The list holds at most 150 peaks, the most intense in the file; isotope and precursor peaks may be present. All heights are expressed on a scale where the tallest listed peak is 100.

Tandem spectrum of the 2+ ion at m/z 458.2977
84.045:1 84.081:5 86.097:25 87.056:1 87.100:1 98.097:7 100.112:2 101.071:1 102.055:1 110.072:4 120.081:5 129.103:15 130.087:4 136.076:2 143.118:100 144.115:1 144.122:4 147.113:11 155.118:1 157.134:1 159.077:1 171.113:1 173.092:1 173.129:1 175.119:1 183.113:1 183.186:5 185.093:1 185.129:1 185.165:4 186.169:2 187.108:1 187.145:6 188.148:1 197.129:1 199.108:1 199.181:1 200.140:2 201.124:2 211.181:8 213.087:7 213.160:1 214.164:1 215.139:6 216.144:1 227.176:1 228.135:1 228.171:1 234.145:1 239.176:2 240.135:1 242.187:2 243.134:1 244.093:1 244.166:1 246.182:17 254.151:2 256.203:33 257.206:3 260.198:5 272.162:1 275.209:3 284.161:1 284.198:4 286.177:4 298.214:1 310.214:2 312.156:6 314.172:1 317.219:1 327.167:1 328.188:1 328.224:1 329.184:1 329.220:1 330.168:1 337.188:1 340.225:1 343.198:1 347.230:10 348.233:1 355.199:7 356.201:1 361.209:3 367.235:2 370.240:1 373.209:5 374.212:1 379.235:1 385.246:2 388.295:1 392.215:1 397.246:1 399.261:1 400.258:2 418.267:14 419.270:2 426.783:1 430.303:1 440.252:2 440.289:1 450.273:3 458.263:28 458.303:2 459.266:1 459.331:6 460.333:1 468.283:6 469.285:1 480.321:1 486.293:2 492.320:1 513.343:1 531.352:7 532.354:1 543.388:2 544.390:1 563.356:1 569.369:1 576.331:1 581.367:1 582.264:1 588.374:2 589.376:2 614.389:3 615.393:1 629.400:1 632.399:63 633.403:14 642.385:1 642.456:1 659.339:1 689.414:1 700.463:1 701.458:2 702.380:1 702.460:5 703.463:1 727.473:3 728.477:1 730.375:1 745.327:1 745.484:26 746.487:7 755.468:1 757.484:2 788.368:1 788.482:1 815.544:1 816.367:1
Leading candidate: unidentified
Measured neutral mass: 914.581 Da

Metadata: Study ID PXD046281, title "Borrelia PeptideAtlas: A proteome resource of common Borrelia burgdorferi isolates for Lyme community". The sample was obtained from Borreliella burgdorferi.